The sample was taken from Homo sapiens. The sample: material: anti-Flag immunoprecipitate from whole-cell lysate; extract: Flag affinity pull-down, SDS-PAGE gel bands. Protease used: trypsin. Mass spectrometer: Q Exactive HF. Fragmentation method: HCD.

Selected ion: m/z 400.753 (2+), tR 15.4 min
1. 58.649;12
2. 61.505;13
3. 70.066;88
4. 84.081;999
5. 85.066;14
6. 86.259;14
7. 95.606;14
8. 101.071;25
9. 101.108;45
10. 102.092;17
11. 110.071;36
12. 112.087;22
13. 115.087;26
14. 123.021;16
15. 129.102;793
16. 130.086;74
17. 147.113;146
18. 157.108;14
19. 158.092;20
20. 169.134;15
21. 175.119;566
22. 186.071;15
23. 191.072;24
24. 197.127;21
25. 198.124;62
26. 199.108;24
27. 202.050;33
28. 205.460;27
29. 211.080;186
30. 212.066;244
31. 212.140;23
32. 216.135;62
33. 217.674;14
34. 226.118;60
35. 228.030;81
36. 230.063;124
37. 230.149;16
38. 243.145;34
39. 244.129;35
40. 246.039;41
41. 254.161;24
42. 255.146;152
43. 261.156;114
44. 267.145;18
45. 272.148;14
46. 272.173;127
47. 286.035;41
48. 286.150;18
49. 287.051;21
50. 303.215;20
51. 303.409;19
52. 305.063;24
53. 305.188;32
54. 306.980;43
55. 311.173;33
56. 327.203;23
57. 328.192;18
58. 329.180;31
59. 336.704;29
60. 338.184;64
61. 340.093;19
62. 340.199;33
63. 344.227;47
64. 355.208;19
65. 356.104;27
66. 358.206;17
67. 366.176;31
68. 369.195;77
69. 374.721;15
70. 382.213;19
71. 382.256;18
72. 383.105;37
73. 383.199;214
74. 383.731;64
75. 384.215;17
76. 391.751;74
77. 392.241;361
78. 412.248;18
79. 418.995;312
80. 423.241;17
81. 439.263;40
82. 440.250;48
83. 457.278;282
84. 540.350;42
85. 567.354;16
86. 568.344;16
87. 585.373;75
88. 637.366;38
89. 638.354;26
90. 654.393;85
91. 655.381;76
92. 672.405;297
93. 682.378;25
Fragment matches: 147.113 is y1, 261.156 is y2, 457.278 is y4, 585.373 is y5, 672.405 is y6, 336.704 is y6++, 216.135 is b2, 344.227 is b3, 540.350 is b5, 654.393 is b6, 129.102 is y1-H2O, 130.086 is y1-NH3, 243.145 is y2-H2O, 244.129 is y2-NH3, 439.263 is y4-H2O, 440.250 is y4-NH3, 568.344 is y5-NH3, 655.381 is y6-NH3, 328.192 is y6-NH3++, 198.124 is b2-H2O, 199.108 is b2-NH3, 327.203 is b3-NH3, 212.140 is b4-H2O++, 637.366 is b6-NH3, 101.108 is a1, 391.751 is prec-H2O++, 392.241 is prec-NH3++, 311.173 is internal PVN, 70.066 is imm(P), 84.081 is imm(K-NH3)
Potential peptides:
- KSKPVNK | 99%
Chemical formula: C35H65N11O10
Explained intensity: 55%
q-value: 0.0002
Protein match: Small nuclear ribonucleoprotein Sm D2 (SNRPD2, P62316)
Neutral mass: 799.491 Da
Residues whose order the peaks leave open: P4-V5